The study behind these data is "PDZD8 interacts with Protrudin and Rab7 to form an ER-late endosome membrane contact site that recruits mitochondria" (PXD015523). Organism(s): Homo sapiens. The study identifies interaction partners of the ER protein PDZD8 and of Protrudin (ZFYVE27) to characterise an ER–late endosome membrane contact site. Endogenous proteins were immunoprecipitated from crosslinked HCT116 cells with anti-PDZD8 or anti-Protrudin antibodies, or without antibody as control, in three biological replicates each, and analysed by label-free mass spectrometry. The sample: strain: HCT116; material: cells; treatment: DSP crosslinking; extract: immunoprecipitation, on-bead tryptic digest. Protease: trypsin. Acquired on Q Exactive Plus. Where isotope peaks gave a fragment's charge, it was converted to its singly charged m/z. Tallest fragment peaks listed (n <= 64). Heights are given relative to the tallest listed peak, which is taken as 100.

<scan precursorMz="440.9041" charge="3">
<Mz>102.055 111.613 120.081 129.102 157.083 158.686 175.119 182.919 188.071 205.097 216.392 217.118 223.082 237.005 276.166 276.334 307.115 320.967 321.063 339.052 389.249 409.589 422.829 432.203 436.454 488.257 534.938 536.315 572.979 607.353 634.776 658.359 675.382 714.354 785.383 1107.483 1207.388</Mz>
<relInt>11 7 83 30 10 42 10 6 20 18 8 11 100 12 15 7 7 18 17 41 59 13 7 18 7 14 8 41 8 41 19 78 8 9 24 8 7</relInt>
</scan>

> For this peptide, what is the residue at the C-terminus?
R (arginine).

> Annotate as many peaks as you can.
102.055: immonium E | 120.081: immonium F | 175.119: y1 | 276.166: y2 | 389.249: y3 | 488.257: b4 | 536.315: y4 | 607.353: y5 | 714.354: b6 | 785.383: b7

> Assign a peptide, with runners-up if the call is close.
{"MKIDPEAFITR": 0.99}

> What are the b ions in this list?
b4, b6 and b7.

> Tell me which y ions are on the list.
y1, y2, y3, y4 and y5.